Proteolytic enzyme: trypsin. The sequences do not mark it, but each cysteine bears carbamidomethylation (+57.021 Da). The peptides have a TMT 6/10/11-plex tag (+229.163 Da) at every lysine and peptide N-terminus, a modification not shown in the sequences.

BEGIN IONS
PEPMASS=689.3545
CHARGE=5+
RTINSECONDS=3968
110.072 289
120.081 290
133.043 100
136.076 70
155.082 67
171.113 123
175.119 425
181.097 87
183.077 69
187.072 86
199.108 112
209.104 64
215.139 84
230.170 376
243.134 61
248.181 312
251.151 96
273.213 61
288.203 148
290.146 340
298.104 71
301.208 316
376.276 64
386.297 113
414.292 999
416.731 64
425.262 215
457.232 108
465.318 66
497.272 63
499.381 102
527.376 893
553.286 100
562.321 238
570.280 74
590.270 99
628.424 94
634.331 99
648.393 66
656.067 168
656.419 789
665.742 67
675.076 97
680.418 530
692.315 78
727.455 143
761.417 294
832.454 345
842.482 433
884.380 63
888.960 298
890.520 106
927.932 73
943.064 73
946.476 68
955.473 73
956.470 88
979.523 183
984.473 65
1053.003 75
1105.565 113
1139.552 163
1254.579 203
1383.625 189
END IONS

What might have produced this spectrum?
ALIEADPTVQAHLSAAEIEDCFAAQHHLR, secure, 99%

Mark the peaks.
110.072	immonium H
120.081	immonium F
133.043	immonium C(cam)
171.113	int PT-CO
175.119	y1
181.097	int PT-H2O
187.072	int AD
199.108	int PT
209.104	int AH
215.139	int IE-CO
230.170	intact tag
243.134	int IE
251.151	int HL
273.213	a1
288.203	y2
301.208	b1
386.297	a2
414.292	b2
416.731	y7++
425.262	y3
497.272	int PTVQA
499.381	a3
527.376	b3
562.321	y4
570.280	y9++
628.424	a4
634.331	int PTVQAH
656.419	b4
692.315	y11++
727.455	b5
761.417	y6
832.454	y7
842.482	b6
927.932	y16++
979.523	y8
984.473	y17++
1053.003	y18++
1139.552	y9
1254.579	y10
1383.625	y11

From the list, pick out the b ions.
b1, b2, b3, b4, b5 and b6.